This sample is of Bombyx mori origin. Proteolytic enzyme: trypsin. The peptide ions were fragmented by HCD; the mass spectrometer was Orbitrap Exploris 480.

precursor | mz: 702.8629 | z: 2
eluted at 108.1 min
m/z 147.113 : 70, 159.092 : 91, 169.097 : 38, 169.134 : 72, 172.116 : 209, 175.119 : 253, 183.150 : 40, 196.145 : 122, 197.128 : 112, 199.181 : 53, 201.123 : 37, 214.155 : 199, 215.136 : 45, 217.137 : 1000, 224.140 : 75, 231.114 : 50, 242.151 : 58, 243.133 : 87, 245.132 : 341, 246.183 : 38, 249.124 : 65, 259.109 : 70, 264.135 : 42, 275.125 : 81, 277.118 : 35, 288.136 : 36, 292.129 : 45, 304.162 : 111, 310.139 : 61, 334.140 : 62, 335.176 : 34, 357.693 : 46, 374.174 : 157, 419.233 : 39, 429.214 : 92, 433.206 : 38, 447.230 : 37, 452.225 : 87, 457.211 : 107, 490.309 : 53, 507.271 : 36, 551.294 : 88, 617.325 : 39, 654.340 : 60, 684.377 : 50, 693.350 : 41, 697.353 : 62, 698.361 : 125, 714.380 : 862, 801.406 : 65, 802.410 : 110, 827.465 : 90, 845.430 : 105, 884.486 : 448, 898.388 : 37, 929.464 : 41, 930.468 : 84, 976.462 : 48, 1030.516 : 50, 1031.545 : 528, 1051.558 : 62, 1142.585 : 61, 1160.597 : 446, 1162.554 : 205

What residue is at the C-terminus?
Arginine, i.e. R.

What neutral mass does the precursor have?
1403.711 Da, obtained as 2 × (m/z − 1.00728).

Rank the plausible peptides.
MIEFGLPALEER
Match probability: 0.99

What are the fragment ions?
169.097 int PA; 175.119 y1; 217.137 a2; 243.133 int IE; 245.132 b2; 249.124 int EF-CO; 259.109 int EF-H2O; 277.118 int EF; 304.162 y2; 334.140 int EFG; 357.693 y6++; 374.174 b3; 433.206 y3; 507.271 y9-H2O++; 617.325 y5; 697.353 y6-NH3; 714.380 y6; 827.465 y7; 884.486 y8; 1031.545 y9; 1142.585 y10-H2O; 1160.597 y10
Apparently also in the isolation window: QIMTQFFNFAR (2+, m/z 701.85): 242.151 b2; 654.340 y5; 801.406 y6; 929.464 y7; 1030.516 y8